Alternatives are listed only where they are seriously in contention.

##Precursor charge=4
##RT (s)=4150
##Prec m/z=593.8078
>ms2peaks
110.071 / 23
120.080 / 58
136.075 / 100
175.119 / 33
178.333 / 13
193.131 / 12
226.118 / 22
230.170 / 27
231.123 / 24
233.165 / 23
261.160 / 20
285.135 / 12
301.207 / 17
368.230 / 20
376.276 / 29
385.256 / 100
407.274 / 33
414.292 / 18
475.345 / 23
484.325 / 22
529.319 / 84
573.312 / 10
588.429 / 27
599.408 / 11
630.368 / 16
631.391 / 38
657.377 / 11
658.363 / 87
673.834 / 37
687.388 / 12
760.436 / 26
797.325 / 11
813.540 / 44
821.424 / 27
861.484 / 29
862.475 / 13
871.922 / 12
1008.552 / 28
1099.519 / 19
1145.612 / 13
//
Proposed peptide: ALDEYYDK[+229.1629]HFTEFVPLR [0.99]
PTMs: a TMT 6/10/11-plex tag on K8
Formula: C109[13C]4H163N24[15N]O31
Precursor error: -1.3 ppm
Share of listed intensity explained: 50%
Source protein: V-type proton ATPase catalytic subunit A (ATP6V1A, P38606)
Residues: 460-476
Species: Homo sapiens
Residues the ladder does not order: A1-K8, P15-L16
Peak assignments: H immonium = 110.071, F immonium = 120.080, Y immonium = 136.075, y1 = 175.119, y3^2 = 193.131, tag ion = 230.170, internal HF = 285.135, y3-17 = 368.230, y3 = 385.256, y4 = 484.325, y9^2 = 573.312, y5 = 631.391, b9-18^2 = 673.834, y6 = 760.436, y7 = 861.484, y8 = 1008.552, y9 = 1145.612

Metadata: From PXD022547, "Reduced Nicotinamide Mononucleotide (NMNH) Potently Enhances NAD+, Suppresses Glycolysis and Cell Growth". The origin of the sample is Homo sapiens. Experimental condition: material: cultured cells. The protein sample was treated with trypsin for digestion. Instrument = Orbitrap Fusion Lumos; fragmentation = HCD.